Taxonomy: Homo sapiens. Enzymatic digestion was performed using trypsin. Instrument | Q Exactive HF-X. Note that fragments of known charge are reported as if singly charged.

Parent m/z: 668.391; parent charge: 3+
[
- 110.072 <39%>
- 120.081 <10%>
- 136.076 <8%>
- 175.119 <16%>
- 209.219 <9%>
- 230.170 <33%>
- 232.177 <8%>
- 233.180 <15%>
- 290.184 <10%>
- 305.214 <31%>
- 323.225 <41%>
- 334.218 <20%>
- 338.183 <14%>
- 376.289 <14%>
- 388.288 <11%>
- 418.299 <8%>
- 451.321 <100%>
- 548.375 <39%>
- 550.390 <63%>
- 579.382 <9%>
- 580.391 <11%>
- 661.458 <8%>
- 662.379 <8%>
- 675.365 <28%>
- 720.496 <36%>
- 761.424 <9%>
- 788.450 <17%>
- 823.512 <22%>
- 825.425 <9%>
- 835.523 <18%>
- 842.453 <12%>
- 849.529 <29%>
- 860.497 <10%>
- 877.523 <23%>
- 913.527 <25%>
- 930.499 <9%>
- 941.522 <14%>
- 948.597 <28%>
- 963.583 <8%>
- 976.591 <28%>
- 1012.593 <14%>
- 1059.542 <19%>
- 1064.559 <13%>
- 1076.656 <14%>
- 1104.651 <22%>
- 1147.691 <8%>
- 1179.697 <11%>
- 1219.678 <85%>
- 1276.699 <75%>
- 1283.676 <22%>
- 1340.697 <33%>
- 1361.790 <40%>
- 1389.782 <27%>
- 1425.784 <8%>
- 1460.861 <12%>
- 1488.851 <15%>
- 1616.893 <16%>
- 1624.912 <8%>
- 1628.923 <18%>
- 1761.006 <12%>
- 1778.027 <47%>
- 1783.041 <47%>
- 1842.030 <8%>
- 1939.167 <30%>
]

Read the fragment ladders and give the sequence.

Precursor neutral mass is 2002.151 Da (m/z 668.391, charge state 3+).

y ladder as read from the C-terminus, with water plus a proton (19.018) as the base:
y1 451.321: +432.303 = K(+304.21)
y2 550.390: +99.069 = V
y4 720.496: +170.106 = maybe A + V, or G + L/I; order not shown
y5 835.523: +115.027 = D
y6 963.583: +128.060 = Q
The gap from the last y ion to the whole peptide (MH+) is 1039.58, which corresponds to an open gap

b fragments, read from the N-terminus, starting with one proton (1.007):
b? 842.453: +841.446 = an open gap
b? 941.522: +99.069 = V
b? 1283.676: +342.154 = an open gap
b? 1340.697: +57.021 = G
From: last b ion; to: whole peptide (MH+ - H2O); difference: 644.45 = an open gap

b 941.522 plus y 963.583 differs from the neutral mass plus two protons by 99.06 = V
b 1340.697 plus y 550.390 differs from the neutral mass plus two protons by 113.08 = L/I

These singly charged ions give only part of the sequence: [gap 841.446]VVQDGLVK(tmtpro). L is written for L/I.

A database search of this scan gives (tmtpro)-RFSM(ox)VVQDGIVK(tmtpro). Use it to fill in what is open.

(tmtpro)-RFSM(ox) accounts for the 841.446 gap (calc. 841.444).
Peptide mass: 2002.153 Da (calculated).

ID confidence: 99%
Annotated peaks: 451.321 (y1) | 1219.678 (b8-CH4SO) | 1276.699 (b9-CH4SO) | 550.390 (y2) | 720.496 (y4) | 1340.697 (b9) | 305.214 (intact tag) | 976.591 (b6-CH4SO) | 1389.782 (b10-CH4SO) | 913.527 (a5) | 877.523 (b5-CH4SO) | 1283.676 (b8) | 1104.651 (b7-CH4SO) | 835.523 (y5) | 1488.851 (b11-CH4SO) | 941.522 (b5) | 842.453 (b4) | 580.391 (a2) | 120.081 (imm F) | 825.425 (b4-NH3) | 963.583 (y6)